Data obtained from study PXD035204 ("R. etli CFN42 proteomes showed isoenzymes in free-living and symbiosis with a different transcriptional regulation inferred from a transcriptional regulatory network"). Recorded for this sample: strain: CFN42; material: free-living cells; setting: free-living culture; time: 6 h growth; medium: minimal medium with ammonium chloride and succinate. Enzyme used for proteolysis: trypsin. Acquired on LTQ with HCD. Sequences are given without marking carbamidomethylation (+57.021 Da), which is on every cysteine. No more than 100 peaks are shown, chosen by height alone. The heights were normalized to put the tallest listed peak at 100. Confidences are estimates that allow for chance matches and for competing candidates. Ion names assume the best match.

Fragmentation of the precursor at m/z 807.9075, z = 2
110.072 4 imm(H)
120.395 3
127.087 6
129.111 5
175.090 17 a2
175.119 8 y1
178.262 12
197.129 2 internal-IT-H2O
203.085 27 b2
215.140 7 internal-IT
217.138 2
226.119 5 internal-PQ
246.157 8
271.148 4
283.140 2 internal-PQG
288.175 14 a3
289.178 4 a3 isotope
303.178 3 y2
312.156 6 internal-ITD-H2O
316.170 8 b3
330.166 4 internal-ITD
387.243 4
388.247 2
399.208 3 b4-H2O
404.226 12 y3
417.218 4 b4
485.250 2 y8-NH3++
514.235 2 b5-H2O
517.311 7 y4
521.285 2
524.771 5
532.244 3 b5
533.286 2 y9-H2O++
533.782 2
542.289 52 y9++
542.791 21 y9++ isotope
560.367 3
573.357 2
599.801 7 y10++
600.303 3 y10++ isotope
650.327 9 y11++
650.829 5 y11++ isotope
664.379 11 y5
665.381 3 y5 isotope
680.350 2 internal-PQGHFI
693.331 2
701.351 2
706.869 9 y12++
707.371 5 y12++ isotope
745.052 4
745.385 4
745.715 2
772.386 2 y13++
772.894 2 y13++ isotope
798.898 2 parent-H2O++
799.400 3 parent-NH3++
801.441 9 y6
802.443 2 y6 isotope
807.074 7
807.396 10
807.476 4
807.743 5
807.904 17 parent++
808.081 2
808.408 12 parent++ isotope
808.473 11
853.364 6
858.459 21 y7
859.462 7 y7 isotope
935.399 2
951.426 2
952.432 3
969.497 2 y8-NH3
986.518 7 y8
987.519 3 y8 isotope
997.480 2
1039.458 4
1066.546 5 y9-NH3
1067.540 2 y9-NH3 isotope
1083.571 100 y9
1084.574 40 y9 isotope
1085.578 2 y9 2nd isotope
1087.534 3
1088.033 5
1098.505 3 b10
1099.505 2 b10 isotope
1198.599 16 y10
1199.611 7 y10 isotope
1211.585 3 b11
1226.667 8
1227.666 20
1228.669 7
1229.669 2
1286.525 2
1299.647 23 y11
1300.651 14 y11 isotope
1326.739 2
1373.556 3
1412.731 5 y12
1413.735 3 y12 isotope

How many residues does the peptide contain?
The peptide is 14 residues long.

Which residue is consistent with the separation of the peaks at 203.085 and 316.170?
Between the peaks lies a gap of 113.085, matching leucine or isoleucine (L/I), for which the residue mass is 113.084.

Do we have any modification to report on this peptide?
No.

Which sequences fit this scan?
AMITDPQGHFITQR (99%)

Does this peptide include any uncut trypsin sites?
No missed sites.